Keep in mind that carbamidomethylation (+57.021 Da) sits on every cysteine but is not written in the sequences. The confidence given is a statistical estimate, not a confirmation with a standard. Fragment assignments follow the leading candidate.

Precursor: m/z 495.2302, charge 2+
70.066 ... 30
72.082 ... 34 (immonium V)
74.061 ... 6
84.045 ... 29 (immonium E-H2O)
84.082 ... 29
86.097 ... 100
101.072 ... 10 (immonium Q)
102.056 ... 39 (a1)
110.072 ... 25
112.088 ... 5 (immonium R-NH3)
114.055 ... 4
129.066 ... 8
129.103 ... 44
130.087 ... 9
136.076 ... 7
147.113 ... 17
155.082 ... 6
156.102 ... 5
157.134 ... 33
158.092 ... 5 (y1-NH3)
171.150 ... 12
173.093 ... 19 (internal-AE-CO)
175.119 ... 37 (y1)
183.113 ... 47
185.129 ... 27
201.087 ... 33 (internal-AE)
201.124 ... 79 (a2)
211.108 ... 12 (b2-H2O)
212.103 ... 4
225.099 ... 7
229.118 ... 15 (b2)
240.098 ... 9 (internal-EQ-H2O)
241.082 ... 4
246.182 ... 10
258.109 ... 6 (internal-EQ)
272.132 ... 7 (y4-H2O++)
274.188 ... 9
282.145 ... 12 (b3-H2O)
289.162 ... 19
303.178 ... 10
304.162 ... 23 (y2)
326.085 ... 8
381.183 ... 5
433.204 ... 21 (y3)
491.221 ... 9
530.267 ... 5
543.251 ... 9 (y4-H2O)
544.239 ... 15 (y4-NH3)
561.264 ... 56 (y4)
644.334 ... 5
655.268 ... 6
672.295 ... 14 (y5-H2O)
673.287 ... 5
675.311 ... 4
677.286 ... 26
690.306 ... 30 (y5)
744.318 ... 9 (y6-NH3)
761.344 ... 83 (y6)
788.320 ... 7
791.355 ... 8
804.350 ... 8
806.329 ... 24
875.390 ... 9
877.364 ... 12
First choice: EVAEQEER - firm, 99%
Mods: none | Chemical formula: C39H64N12O18 | Calculated monoisotopic mass: 988.4462 Da | Precursor error: -0.3 ppm | Bond coverage: 6 of 7 | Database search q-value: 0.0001 | Observed mass: 988.446 Da | Order not shown by the fragments: E1-V2

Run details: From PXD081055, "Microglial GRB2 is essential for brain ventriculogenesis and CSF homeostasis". Sample origin: Mus musculus. Experimental condition: material: whole brain; genotype: wild type (Grb2 fl/fl control). Enzymatic digestion was performed using trypsin. Instrument: Q Exactive Plus (fragmentation by HCD).